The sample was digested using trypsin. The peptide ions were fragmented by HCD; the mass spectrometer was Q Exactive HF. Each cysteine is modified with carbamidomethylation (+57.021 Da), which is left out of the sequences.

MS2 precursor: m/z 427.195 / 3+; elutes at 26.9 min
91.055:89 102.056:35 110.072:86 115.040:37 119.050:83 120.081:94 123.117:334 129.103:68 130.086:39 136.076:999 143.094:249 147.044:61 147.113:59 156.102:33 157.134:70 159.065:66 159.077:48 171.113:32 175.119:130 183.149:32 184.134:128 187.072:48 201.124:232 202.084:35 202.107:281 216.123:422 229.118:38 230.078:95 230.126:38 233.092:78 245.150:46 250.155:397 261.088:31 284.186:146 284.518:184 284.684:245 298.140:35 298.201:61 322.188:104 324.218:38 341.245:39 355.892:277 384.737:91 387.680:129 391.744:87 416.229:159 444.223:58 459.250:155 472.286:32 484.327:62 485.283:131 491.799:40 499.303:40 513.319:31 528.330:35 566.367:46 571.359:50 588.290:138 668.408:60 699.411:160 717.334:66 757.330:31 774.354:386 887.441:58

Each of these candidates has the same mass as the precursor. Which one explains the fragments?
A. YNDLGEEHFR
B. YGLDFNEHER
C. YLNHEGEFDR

The answer is A.

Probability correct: 0.99
Ions assigned: 102.056: immonium E; 110.072: immonium H; 120.081: immonium F; 136.076: immonium Y; 175.119: y1; 230.126: y3(2+); 261.088: b2-NH3; 322.188: y2; 387.680: y6(2+); 444.223: y7(2+); 459.250: y3; 588.290: y4; 717.334: y5; 757.330: y6-NH3; 774.354: y6; 887.441: y7